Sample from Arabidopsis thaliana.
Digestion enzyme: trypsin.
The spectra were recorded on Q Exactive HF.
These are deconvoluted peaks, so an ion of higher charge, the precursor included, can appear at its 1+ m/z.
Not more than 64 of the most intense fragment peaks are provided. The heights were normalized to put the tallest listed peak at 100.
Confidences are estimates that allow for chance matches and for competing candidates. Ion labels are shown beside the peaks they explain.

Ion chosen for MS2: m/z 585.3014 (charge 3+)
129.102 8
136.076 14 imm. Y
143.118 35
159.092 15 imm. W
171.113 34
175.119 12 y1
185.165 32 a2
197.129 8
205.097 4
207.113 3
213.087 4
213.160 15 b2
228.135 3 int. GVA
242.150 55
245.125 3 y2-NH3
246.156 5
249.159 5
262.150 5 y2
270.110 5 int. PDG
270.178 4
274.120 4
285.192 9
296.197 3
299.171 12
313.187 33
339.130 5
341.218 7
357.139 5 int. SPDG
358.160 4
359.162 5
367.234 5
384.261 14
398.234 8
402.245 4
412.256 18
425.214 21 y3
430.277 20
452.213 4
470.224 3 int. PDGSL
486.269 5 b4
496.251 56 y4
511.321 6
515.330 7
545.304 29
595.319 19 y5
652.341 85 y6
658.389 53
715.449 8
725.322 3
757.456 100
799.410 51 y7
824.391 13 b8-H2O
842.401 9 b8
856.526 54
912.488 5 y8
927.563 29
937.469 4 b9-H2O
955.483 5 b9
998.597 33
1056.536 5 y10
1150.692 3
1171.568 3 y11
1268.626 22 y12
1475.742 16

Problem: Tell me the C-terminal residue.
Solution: Arginine (R)

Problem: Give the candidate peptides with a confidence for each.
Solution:
* VIWSPDGSLFGVAYSR, 0.99

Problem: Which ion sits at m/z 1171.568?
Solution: m/z 1171.568, ion y11, the last 11 residues (DGSLFGVAYSR), charge 1+.